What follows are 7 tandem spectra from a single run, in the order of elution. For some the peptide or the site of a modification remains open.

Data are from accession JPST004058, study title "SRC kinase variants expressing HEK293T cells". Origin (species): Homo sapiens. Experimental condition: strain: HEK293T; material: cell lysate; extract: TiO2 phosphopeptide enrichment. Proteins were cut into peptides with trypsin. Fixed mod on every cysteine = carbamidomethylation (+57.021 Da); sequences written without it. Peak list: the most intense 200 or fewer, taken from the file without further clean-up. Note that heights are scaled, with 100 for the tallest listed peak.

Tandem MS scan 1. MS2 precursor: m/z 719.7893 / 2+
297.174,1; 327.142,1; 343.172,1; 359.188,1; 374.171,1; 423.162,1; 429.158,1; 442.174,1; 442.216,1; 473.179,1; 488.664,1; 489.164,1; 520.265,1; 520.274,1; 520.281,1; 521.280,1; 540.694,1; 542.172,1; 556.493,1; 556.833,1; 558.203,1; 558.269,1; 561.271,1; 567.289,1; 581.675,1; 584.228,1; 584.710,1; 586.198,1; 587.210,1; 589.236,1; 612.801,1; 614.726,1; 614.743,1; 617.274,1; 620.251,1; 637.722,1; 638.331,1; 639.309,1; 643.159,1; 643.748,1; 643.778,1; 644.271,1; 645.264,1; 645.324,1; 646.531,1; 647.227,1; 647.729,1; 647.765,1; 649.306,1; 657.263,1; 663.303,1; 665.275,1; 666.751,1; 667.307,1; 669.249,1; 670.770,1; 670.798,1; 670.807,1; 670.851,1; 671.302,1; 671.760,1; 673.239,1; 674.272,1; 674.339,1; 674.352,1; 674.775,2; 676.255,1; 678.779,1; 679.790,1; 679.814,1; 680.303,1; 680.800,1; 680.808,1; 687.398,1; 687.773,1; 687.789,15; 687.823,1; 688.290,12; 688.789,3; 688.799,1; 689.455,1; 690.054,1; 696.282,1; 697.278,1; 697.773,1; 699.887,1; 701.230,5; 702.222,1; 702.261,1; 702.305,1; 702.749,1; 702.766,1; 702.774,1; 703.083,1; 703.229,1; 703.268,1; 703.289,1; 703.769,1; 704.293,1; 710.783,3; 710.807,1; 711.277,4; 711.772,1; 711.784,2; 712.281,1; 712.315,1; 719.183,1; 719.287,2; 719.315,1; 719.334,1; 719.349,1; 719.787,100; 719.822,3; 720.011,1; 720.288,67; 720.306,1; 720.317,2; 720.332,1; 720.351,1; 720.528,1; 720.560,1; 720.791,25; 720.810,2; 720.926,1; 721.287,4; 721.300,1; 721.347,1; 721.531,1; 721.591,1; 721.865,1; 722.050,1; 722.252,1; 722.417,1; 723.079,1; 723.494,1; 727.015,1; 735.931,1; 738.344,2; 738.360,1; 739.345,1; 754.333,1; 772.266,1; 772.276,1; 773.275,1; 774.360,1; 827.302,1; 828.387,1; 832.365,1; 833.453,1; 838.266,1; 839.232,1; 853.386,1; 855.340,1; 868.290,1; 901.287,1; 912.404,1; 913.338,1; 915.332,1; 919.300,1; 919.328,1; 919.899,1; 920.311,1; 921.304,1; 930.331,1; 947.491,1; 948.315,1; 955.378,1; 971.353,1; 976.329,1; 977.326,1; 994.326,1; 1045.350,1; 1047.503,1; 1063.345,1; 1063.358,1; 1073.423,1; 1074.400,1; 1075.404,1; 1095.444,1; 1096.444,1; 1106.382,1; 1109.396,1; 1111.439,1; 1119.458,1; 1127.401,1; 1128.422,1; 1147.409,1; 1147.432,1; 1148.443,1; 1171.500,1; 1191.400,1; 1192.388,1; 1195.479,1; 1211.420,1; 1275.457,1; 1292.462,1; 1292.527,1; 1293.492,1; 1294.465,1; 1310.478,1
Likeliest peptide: ARDY[Phospho]DAM[Oxidation]GSQTK
Confidence: almost certain, 99%
Backbone bonds with an ion: 10 of 11 | Species: Homo sapiens
Explained peaks: 719.79 -> precursor^2, 720.29 -> precursor^2+i, 687.79 -> precursor-CH4SO^2, 688.29 -> precursor-CH4SO^2+i, 701.23 -> b_5, 711.28 -> precursor-NH3^2, 710.78 -> precursor-H2O^2, 688.79 -> precursor-CH4SO^2+2i, 711.78 -> precursor-NH3^2+i, 738.34 -> y_7, 671.30 -> precursor-H3PO4^2+i, 739.35 -> y_7+i, 558.20 -> a_4, 670.80 -> precursor-H3PO4^2, 712.28 -> precursor-NH3^2+2i, 711.77 -> precursor-NH3^2+i, 1063.36 -> b_9, 919.30 -> b_7, 1292.46 -> b_11, 359.19 -> y_3-NH3, 1045.35 -> b_9-H2O, 586.20 -> b_4, 343.17 -> b_3, 667.31 -> y_6, 488.66 -> b_8^2, 587.21 -> b_10-H2O^2, 772.27 -> b_6, 1148.44 -> y_10-CH4SO+i, 976.33 -> b_8, 520.27 -> y_5, 901.29 -> b_7-H2O, 1211.42 -> y_10, 1191.40 -> b_10, 1147.43 -> y_10-CH4SO, 637.72 -> b_11-H2O^2

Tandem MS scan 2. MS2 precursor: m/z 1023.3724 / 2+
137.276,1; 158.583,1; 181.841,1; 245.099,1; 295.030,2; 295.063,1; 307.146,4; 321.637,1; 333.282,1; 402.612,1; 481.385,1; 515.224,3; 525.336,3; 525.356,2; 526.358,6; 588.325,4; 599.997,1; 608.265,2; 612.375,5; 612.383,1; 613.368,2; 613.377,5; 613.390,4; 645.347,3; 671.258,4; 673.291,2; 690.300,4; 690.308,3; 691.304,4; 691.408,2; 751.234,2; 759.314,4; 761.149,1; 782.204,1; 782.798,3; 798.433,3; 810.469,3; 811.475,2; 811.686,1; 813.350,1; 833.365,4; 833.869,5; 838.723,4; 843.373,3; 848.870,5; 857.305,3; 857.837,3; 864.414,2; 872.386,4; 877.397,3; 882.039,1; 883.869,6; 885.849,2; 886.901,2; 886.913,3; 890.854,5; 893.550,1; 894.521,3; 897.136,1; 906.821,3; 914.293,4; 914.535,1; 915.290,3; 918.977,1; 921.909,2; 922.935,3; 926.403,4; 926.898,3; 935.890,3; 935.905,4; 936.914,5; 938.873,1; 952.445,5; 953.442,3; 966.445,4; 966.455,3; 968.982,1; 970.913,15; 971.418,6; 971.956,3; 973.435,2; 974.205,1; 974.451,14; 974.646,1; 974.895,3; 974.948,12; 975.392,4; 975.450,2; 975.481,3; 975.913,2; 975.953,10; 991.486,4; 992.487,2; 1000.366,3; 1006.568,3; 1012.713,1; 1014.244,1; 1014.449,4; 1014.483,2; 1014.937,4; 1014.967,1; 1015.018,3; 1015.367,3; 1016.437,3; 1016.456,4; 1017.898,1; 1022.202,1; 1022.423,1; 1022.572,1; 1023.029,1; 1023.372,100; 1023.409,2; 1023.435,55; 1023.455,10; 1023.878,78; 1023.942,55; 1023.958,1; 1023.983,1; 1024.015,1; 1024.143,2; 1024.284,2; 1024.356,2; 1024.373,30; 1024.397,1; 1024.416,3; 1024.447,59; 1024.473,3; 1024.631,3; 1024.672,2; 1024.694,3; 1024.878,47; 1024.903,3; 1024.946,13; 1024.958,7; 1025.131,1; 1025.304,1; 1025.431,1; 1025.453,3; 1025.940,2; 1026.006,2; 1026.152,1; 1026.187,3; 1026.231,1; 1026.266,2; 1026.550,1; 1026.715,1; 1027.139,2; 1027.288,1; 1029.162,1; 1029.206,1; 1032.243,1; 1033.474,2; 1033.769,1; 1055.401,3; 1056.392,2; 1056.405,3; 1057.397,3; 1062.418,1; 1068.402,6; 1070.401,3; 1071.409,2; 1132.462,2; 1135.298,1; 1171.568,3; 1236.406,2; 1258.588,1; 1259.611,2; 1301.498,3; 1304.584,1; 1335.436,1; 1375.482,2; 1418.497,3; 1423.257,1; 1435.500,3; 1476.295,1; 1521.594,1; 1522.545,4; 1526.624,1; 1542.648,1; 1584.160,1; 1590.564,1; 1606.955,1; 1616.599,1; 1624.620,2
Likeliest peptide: AYADSYY[Phospho]Y[Phospho]EDGGMKPR
Confidence: more likely than not, 75%
Alternative assignments: AYADSY[Phospho]YY[Phospho]EDGGMKPR (less likely, 5%)
Localization is not certain.
Species: Homo sapiens
Explained peaks, taking the likeliest candidate: 1023.37 -> precursor^2, 588.33 -> y_5, 872.39 -> y_8-NH3, 671.26 -> b_6, 914.29 -> b_7, 645.35 -> y_6, 915.29 -> b_7+i, 1375.48 -> y_10, 1132.46 -> y_9

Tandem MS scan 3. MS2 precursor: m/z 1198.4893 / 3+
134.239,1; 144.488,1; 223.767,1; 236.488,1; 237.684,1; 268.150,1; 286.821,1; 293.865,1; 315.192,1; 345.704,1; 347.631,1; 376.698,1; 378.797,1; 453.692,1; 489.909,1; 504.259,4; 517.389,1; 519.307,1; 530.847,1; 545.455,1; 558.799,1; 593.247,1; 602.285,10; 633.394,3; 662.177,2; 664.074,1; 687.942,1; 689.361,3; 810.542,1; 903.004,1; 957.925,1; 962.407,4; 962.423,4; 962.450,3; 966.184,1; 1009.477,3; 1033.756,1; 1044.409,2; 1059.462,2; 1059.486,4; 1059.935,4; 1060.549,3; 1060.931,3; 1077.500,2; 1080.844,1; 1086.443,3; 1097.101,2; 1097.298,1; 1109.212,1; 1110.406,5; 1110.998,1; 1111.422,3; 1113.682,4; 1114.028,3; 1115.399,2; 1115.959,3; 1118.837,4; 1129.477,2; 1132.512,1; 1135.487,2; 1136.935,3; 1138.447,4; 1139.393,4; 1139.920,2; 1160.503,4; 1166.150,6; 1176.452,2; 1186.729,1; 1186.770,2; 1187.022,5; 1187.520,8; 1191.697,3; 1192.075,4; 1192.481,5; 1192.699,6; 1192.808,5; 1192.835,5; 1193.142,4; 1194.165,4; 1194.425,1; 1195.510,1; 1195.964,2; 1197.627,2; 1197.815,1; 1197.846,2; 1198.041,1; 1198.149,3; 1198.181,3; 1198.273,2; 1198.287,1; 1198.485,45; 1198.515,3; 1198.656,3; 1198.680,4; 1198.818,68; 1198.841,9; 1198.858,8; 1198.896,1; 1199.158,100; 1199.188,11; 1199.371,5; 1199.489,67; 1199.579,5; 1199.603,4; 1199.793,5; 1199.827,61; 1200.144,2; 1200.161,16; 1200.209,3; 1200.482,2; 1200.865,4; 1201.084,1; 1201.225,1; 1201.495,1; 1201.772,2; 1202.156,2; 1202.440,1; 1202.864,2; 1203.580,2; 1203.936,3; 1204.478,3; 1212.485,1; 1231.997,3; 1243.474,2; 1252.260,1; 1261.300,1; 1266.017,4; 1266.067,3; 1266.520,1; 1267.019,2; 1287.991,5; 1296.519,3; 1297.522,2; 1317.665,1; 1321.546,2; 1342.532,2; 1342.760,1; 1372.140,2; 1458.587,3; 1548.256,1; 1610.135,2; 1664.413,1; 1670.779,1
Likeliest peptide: KGNENQDES[Phospho]QTSASSCDETEIQISNQEEAER
Confidence: less likely, 25%
Alternative assignments: SRSGSSSSGSSSSNSRTSS[Phospho]TSSTVSSSSYSSSSGSSR (less likely, 10%); KGNENQDESQTS[Phospho]ASSCDETEIQISNQEEAER (less likely, 10%); KGNENQDESQTSAS[Phospho]SCDETEIQISNQEEAER (less likely, 5%)
Explained peaks, taking the likeliest candidate: 1198.49 -> precursor^3, 602.29 -> y_10^2, 1192.84 -> precursor-NH3^3, 1192.48 -> precursor-H2O^3, 1192.81 -> precursor-H2O^3+i, 962.42 -> y_8, 1193.14 -> precursor-H2O^3+2i, 1139.39 -> b_20^2, 1458.59 -> b_14-H3PO4, 1610.14 -> b_28^2, 1203.58 -> y_10, 1195.96 -> b_21^2

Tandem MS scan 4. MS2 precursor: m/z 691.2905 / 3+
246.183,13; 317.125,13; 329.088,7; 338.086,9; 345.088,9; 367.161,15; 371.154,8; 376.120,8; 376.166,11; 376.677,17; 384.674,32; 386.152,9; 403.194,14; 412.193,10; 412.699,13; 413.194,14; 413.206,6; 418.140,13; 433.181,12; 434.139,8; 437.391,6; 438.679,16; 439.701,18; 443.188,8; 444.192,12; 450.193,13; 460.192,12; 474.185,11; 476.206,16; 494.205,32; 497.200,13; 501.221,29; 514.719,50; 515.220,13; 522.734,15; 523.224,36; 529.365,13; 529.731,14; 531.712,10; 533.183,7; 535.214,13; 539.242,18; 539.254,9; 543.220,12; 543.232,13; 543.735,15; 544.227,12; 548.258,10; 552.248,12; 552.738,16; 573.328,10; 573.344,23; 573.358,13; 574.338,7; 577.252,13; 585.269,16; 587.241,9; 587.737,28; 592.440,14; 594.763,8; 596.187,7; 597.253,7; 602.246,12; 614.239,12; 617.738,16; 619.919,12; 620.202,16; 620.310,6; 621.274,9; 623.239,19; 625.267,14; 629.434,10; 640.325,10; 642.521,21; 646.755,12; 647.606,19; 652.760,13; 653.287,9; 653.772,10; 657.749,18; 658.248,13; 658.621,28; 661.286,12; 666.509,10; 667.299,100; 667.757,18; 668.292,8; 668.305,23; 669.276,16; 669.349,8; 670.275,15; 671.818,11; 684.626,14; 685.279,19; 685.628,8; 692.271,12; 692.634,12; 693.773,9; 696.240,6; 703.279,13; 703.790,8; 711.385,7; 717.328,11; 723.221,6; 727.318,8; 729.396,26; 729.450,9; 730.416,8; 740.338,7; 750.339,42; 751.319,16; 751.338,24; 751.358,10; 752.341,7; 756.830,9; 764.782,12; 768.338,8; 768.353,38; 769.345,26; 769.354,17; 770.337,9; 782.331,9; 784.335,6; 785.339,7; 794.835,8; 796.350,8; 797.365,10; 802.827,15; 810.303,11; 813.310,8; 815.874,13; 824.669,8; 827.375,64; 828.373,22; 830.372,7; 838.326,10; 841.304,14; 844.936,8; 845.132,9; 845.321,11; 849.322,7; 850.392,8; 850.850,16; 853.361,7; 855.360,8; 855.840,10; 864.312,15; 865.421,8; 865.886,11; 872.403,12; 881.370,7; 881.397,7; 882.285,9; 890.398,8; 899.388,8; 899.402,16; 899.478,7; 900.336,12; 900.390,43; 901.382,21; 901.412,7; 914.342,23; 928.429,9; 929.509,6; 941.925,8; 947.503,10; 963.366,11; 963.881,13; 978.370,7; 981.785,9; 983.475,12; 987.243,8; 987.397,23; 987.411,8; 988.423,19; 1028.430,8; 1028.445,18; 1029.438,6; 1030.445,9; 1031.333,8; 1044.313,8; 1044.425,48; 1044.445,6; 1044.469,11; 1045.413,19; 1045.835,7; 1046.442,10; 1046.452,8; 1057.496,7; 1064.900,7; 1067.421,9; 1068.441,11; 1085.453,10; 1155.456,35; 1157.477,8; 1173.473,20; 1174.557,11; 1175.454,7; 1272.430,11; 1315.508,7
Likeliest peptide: AMHQAQTMEGCSS[Phospho]PMVVK
Confidence: highly likely, 90%
Alternative assignments: AMHQAQTMEGCS[Phospho]SPMVVK (less likely, 10%)
Localization is not certain.
Backbone bonds with an ion: 13 of 17 | Species: Homo sapiens
Explained peaks, taking the likeliest candidate: 667.30 -> b_6, 827.38 -> y_7, 514.72 -> b_9^2, 1044.43 -> y_9, 750.34 -> b_7-H2O, 768.35 -> b_7, 1155.46 -> y_10-H2O, 384.67 -> b_7^2, 494.21 -> y_8^2, 658.62 -> precursor-H3PO4^3, 729.40 -> y_7-H3PO4, 751.34 -> b_7-H2O+i, 668.31 -> b_6+i, 573.34 -> y_5, 987.40 -> y_8, 828.37 -> y_7+i, 1173.47 -> y_10, 623.24 -> b_11^2, 685.28 -> precursor-H2O^3, 657.75 -> b_12-H2O^2, 539.24 -> b_5, 1028.45 -> b_9, 769.35 -> b_7+i, 751.32 -> b_7-NH3, 899.40 -> b_8, 802.83 -> y_14^2, 864.31 -> b_15^2, 543.74 -> b_10^2+i, 652.76 -> y_11^2, 658.25 -> b_12-H2O^2+i, 246.18 -> y_2, 515.22 -> b_9^2+i, 450.19 -> b_8^2, 543.23 -> b_10^2, 703.28 -> y_12^2, 614.24 -> b_11-H2O^2, 376.17 -> b_7-NH3^2, 963.37 -> b_17^2, 1068.44 -> b_10-NH3, 1085.45 -> b_10, 587.24 -> y_10^2, 1067.42 -> b_10-H2O, 1315.51 -> b_12-NH3, 740.34 -> y_6, 752.34 -> b_7-H2O+2i, 881.37 -> b_8-H2O

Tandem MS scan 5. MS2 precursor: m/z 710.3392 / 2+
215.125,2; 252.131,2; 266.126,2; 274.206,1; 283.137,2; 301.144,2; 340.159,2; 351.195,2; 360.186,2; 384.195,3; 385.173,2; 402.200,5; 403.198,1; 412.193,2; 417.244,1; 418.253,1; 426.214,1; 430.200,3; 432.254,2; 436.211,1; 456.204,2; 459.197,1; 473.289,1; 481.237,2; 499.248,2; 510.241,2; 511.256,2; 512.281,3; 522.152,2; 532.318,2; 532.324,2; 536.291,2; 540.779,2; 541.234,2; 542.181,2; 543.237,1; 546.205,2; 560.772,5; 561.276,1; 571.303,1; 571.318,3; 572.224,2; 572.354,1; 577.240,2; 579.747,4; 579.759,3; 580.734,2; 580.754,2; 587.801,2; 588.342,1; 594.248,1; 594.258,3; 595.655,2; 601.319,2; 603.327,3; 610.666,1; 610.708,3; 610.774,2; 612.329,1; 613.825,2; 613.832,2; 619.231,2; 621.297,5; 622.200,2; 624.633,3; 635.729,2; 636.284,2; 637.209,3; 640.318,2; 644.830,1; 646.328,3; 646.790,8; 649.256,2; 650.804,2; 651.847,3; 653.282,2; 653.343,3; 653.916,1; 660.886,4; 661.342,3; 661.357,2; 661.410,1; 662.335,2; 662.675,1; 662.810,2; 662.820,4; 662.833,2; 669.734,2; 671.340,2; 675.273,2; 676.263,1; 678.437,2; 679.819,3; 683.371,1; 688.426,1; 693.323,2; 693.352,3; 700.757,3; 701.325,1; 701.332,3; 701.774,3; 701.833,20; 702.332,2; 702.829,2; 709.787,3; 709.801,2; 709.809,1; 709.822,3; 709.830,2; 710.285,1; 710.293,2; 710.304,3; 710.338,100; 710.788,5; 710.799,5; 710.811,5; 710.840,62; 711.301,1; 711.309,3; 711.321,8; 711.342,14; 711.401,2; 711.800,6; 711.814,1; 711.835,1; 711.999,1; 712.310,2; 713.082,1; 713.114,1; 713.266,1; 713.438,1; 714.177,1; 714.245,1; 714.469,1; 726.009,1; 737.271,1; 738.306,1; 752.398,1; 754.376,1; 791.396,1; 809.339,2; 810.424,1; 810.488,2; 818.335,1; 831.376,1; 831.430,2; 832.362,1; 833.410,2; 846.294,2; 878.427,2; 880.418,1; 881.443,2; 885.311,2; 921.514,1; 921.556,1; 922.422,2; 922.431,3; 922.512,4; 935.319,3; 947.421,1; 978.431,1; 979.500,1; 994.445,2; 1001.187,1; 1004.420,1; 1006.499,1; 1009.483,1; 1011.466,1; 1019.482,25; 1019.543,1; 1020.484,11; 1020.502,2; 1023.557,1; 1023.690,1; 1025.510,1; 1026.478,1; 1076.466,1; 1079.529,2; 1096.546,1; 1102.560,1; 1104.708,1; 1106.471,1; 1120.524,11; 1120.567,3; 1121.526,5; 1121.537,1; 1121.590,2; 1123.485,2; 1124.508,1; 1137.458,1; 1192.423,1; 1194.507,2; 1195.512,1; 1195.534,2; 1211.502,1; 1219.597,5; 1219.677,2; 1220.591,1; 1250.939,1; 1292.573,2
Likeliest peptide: KPAEY[Phospho]GYVSLGR
Confidence: about even, 50%
Alternative assignments: KPAEYGY[Phospho]VSLGR (about even, 40%)
Localization is not certain.
Species: Homo sapiens
Explained peaks, taking the likeliest candidate: 710.34 -> precursor^2, 701.83 -> precursor-NH3^2, 701.33 -> precursor-H2O^2, 661.34 -> precursor-H3PO4^2, 994.45 -> y_8, 702.83 -> precursor-NH3^2+2i, 702.33 -> precursor-NH3^2+i, 1194.51 -> y_10, 432.25 -> y_4, 1123.49 -> y_9, 1195.51 -> y_10+i, 1106.47 -> y_9-NH3

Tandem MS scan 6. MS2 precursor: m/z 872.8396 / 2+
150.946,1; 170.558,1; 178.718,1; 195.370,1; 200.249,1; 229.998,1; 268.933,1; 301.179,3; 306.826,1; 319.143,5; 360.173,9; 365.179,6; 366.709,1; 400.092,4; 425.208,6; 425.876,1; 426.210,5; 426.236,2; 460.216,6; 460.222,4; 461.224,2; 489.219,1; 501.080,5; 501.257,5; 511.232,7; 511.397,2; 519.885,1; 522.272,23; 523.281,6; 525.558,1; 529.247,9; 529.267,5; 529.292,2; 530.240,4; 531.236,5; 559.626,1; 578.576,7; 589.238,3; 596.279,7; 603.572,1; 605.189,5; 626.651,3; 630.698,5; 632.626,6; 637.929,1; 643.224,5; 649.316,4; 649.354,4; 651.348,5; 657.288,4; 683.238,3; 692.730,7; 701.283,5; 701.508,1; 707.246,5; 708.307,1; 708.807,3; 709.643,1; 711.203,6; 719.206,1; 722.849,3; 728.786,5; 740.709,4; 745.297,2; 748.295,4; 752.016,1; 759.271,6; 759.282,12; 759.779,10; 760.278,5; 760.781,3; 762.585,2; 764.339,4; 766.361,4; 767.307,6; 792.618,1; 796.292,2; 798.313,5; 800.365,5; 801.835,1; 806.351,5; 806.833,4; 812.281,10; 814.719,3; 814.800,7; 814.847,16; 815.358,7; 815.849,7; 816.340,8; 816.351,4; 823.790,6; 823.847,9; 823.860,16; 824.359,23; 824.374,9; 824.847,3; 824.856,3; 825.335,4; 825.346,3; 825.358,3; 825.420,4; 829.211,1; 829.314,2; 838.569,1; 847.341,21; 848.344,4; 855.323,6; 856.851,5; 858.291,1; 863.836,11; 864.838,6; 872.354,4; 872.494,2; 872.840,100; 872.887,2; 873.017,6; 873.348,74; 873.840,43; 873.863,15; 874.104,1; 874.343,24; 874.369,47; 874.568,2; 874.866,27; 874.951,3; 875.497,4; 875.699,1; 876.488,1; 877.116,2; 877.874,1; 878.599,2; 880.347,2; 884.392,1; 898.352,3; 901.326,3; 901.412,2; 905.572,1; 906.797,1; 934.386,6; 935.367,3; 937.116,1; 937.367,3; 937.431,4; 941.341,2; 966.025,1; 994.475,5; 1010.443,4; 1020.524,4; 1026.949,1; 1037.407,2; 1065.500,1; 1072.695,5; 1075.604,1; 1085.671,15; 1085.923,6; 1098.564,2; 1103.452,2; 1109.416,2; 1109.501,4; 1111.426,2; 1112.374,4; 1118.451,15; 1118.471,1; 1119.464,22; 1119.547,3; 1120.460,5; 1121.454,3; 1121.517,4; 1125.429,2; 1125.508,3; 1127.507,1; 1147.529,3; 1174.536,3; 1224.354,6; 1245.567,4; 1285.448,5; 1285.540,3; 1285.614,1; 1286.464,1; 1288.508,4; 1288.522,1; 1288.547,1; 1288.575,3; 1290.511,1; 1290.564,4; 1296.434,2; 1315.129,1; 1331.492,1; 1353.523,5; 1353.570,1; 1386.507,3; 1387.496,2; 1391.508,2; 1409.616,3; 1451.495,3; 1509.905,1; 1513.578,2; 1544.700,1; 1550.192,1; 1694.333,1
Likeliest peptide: VQMTS[Phospho]PSSTGS[Phospho]PMFK
Confidence: highly likely, 95%
Backbone bonds with an ion: 8 of 14 | Species: Homo sapiens
Explained peaks: 872.84 -> precursor^2, 873.35 -> precursor^2+i, 522.27 -> y_4, 847.34 -> y_7, 1118.45 -> y_10, 759.28 -> y_13^2, 863.84 -> precursor-H2O^2, 759.78 -> y_13^2+i, 823.85 -> precursor-H3PO4^2, 529.25 -> b_5-H3PO4, 814.80 -> y_14-NH3^2, 934.39 -> y_8, 800.37 -> b_8-H3PO4, 1285.45 -> y_11, 1353.52 -> b_13-H3PO4, 707.25 -> b_6-NH3, 643.22 -> y_11^2, 760.28 -> y_13^2+2i, 400.09 -> MTS[Phospho] internal, 460.22 -> b_4, 848.34 -> y_7+i, 1288.51 -> y_12-H3PO4, 760.78 -> y_13^2+3i, 1386.51 -> y_12, 898.35 -> b_8, 1451.50 -> b_13, 461.22 -> b_4+i, 1125.43 -> b_11-H3PO4, 829.31 -> y_7-H2O, 901.41 -> b_9-H3PO4

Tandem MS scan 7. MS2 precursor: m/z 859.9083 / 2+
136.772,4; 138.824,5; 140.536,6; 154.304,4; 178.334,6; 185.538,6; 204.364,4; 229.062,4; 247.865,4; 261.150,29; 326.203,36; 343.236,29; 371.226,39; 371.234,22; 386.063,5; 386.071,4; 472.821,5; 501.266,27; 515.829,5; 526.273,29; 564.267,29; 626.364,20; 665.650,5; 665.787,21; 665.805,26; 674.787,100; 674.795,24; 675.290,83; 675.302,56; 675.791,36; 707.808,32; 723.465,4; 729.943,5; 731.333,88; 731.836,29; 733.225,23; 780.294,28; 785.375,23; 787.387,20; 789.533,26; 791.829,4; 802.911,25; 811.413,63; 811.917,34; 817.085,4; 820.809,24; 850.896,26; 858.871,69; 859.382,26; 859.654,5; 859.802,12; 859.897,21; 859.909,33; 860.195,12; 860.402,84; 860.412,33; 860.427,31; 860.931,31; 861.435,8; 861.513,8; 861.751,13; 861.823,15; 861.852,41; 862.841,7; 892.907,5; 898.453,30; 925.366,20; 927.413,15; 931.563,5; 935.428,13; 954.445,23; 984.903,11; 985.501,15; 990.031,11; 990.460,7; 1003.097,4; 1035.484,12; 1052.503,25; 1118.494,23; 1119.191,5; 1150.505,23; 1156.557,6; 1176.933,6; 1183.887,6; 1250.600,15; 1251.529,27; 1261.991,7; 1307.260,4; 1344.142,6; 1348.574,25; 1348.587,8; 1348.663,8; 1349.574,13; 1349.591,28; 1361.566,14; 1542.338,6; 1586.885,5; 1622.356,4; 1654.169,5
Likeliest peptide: SGIIPTS[Phospho]PTPYTYNK
Confidence: more likely than not, 75%
Alternative assignments: SGIIPTSPT[Phospho]PYTYNK (less likely, 10%)
Localization is not certain.
Species: Homo sapiens
Explained peaks, taking the likeliest candidate: 731.33 -> y_12^2, 371.23 -> b_4, 860.41 -> precursor^2+i, 859.91 -> precursor^2, 731.84 -> y_12^2+i, 343.24 -> a_4, 1251.53 -> y_10, 850.90 -> precursor-H2O^2, 1052.50 -> y_9-H3PO4, 674.80 -> y_11^2, 785.38 -> y_6, 1150.51 -> y_9, 665.79 -> y_11-H2O^2, 1250.60 -> y_11-H3PO4, 1348.59 -> y_11